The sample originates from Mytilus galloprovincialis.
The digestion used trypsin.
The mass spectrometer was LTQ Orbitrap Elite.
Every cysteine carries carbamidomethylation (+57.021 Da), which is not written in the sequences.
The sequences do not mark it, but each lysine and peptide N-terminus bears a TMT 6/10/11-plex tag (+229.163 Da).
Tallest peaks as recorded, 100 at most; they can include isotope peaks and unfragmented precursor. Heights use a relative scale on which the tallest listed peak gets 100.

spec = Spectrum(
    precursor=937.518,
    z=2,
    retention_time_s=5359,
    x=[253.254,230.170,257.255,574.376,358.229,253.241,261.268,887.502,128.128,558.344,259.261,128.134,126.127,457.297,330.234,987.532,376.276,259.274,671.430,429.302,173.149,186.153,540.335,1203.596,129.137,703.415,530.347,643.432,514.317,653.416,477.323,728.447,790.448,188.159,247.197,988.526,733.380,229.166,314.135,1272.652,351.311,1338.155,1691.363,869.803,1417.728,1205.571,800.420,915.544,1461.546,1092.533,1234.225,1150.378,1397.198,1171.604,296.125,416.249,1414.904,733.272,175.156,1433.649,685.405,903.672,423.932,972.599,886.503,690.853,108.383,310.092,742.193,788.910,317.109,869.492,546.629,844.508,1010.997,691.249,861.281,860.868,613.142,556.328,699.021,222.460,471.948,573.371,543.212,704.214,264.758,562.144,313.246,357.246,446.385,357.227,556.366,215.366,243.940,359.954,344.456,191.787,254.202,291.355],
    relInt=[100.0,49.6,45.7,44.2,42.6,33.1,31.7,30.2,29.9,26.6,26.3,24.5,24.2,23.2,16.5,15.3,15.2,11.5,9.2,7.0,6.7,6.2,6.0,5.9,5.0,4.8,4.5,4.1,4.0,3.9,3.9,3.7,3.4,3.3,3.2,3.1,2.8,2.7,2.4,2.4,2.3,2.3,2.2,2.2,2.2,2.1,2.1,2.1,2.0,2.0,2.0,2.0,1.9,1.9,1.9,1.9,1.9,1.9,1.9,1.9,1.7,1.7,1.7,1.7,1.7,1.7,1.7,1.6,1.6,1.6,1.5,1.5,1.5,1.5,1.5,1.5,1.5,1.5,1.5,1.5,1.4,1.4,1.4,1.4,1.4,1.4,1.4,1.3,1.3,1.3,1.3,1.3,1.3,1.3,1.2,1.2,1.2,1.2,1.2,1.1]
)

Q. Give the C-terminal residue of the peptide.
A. Lysine, i.e. K.

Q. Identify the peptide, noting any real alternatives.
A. QVTIGGSDPSEPTK, near certain, 99%

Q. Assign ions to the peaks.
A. 230.170: intact tag | 574.376: y3 | 358.229: b1 | 887.502: y6 | 128.128: reporter | 558.344: b3 | 128.134: reporter | 126.127: reporter | 457.297: b2 | 330.234: a1 | 987.532: b8 | 376.276: y1 | 671.430: b4 | 429.302: a2 | 540.335: b3-H2O | 1203.596: y10 | 129.137: reporter | 703.415: y4 | 530.347: a3 | 643.432: a4 | 653.416: b4-H2O | 477.323: y2 | 728.447: b5 | 790.448: y5 | 314.135: int. PSE | 1417.728: y12 | 1171.604: b10 | 296.125: int. PSE-H2O | 685.405: y4-H2O | 317.109: int. GGSD | 869.492: y6-H2O | 556.366: y3-H2O

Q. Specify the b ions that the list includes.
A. b1, b2, b3, b4, b5, b8 and b10.

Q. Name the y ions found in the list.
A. y1, y2, y3, y4, y5, y6, y10 and y12.

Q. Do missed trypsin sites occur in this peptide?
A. No site was missed.

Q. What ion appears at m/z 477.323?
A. m/z 477.323, ion y2, the last 2 residues (TK), charge 1+.